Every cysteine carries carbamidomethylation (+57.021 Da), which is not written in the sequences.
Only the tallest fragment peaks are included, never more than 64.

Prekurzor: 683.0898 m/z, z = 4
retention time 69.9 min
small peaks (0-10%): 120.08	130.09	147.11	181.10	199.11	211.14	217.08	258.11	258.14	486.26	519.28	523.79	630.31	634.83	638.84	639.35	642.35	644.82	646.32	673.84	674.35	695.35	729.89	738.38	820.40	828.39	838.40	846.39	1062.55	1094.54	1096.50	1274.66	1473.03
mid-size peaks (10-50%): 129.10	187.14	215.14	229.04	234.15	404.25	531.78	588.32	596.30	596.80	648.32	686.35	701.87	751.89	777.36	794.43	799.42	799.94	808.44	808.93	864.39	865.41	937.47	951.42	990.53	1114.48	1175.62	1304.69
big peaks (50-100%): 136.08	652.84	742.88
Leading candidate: LPSSTRPHWLEPTIYSSEEDGLSK
Confidence in the match: 99%
Explained intensity: 70%
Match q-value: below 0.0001
Source protein: Autophagy-related protein 2 homolog B (ATG2B, Q96BY7)
Organism: Homo sapiens
Order not fixed by the main ion series: L1-P2, S3-T5, P7-W9, P12-T13, G21-L22
Matched peaks:
147.11 y1+
234.15 y2+
404.25 y4+
519.28 y5+
648.32 y6+
777.36 y7+
864.39 y8+
951.42 y9+
1114.48 y10+
211.14 b2+
486.26 b5+
642.35 b6+
1062.55 b9+
531.78 b9++
1175.62 b10+
588.32 b10++
1304.69 b11+
652.84 b11++
751.89 b13++
808.44 b14++
129.10 y1-H2O+
130.09 y1-NH3+
630.31 y6-H2O+
846.39 y8-H2O+
1096.50 y10-H2O+
742.88 b13-H2O++
799.42 b14-H2O++
181.10 internal PT-H2O
187.14 internal TI-CO
199.11 internal PT
215.14 internal TI
136.08 Imm-Y
808.93 b14++ M+1

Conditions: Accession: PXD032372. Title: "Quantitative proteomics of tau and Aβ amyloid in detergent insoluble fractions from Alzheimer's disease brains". The sample was prepared from Homo sapiens. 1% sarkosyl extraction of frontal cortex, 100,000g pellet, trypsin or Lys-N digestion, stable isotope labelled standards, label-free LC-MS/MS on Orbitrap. Sample details: material: frontal cortex; clinical group: Alzheimer's disease. The protein sample was treated with trypsin for digestion. The instrument in this experiment was Orbitrap Eclipse; ions were fragmented by HCD.